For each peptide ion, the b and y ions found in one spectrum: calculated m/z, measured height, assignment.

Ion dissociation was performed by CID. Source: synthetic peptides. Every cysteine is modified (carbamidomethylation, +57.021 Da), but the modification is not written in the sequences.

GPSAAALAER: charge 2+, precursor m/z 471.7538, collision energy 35
155.081 6 b2+
175.119 7 y1+
242.114 10 b3+
280.164 1 y5++
304.162 26 y2+
313.151 20 b4+
315.682 5 y6++
375.199 61 y3+
384.188 32 b5+
394.717 4 y8++
443.243 6 y9++
455.225 31 b6+
488.283 57 y4+
559.320 100 y5+
568.309 30 b7+
630.357 98 y6+
639.346 16 b8+
701.394 27 y7+
768.389 8 b9+
788.426 30 y8+

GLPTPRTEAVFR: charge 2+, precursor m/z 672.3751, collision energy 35
268.166 2 b3+
322.187 10 y2+
362.211 1 b7++
369.213 4 b4+
421.256 4 y3+
426.732 5 b8++
439.746 3 y7++
462.251 3 b9++
466.266 2 b5+
488.272 27 y8++
492.293 96 y4+
511.785 1 b10++
585.319 5 b11++
587.322 62 y10++
621.336 12 y5+
622.367 15 b6+
643.864 18 y11++
722.383 31 y6+
723.415 17 b7+
852.457 100 b8+
878.484 2 y7+
923.495 8 b9+
975.537 7 y8+
1022.563 39 b10+
1076.585 2 y9+
1169.631 57 b11+
1173.637 2 y10+
1286.722 1 y11+

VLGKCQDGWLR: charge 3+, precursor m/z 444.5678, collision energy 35
175.119 1 y1+
213.160 7 b2+
237.645 1 y3++
266.156 1 y4++
270.181 1 b3+
288.203 1 y2+
323.669 1 y5++
343.686 3 b6++
387.698 1 y6++
398.276 1 b4+
401.200 2 b7++
429.711 1 b8++
467.714 1 y7++
474.282 1 y3+
522.750 1 b9++
531.304 2 y4+
558.307 1 b5+
560.272 100 y9++
579.292 1 b10++
616.814 14 y10++
646.331 3 y5+
686.365 1 b6+
774.389 1 y6+
801.392 1 b7+
858.414 1 b8+
934.420 1 y7+

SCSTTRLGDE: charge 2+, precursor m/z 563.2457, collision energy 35
248.070 32 b2+
263.087 12 y2+
320.109 9 y3+
335.102 6 b3+
345.674 1 y6++
347.153 1 b6++
403.695 1 b7++
432.206 2 b8++
433.193 27 y4+
436.150 2 b4+
489.719 33 b9++
519.730 9 y9++
537.197 4 b5+
589.294 15 y5+
690.342 19 y6+
693.298 36 b6+
791.389 21 y7+
806.383 32 b7+
863.404 15 b8+
878.421 100 y8+
978.431 10 b9+

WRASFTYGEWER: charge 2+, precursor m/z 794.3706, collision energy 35
304.162 3 y2+
343.188 20 b2+
375.190 1 b6++
414.225 3 b3+
420.188 1 y6++
485.233 1 b8++
490.241 62 y3+
501.257 4 b4+
544.246 1 y8++
549.754 1 b9++
619.283 5 y4+
623.280 1 y10++
642.793 5 b10++
648.325 8 b5+
676.305 20 y5+
701.331 12 y11++
707.315 6 b11++
749.373 12 b6+
839.368 24 y6+
912.436 17 b7+
940.416 30 y7+
969.458 13 b8+
1087.484 18 y8+
1098.500 100 b9+
1174.516 36 y9+
1245.553 95 y10+
1284.580 15 b10+
1401.655 1 y11+
1413.622 50 b11+

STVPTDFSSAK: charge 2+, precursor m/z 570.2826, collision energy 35
189.087 2 b2+
218.150 1 y2+
270.145 28 y5++
288.155 6 b3+
305.182 1 y3+
378.182 1 y7++
385.208 1 b4+
392.214 1 y4+
426.709 19 y8++
476.243 19 y9++
486.256 1 b5+
526.767 1 y10++
539.282 1 y5+
601.283 1 b6+
654.309 1 y6+
748.351 1 b7+
755.357 2 y7+
835.383 1 b8+
852.410 100 y8+
922.415 1 b9+
951.478 7 y9+
993.452 1 b10+
1052.526 1 y10+

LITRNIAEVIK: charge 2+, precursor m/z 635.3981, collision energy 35
227.175 2 b2+
260.197 19 y2+
328.223 1 b3+
336.718 1 y6++
356.229 1 b6++
359.265 17 y3+
391.748 2 b7++
456.269 16 b8++
471.790 2 y8++
484.324 3 b4+
488.308 7 y4+
505.803 16 b9++
522.314 7 y9++
559.345 8 y5+
562.345 2 b10++
578.856 3 y10++
598.367 5 b5+
672.429 4 y6+
711.451 8 b6+
782.488 16 b7+
786.472 4 y7+
911.531 75 b8+
942.573 1 y8+
1010.599 100 b9+
1043.621 4 y9+
1123.683 65 b10+
1156.705 1 y10+

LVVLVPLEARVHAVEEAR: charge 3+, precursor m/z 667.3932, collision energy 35
213.160 8 b2+
246.156 3 y2+
252.624 2 y4++
302.158 1 y5++
312.228 15 b3+
375.199 4 y3+
406.206 4 y7++
425.312 28 b4+
504.241 10 y4+
524.381 24 b5+
569.310 9 y10++
595.387 17 b11++
603.310 18 y5+
621.433 12 b6+
674.347 6 y6+
690.373 4 y12++
699.435 9 b13++
734.517 11 b7+
748.969 8 b14++
788.434 52 y14++
811.406 12 y7+
813.490 16 b15++
844.976 32 y15++
863.560 14 b8+
878.012 100 b16++
894.510 100 y16++
910.474 7 y8+
913.530 7 b17++
934.597 2 b9+
944.044 17 y17++
1090.698 7 b10+
1137.612 1 y10+
1189.767 3 b11+
1266.655 1 y11+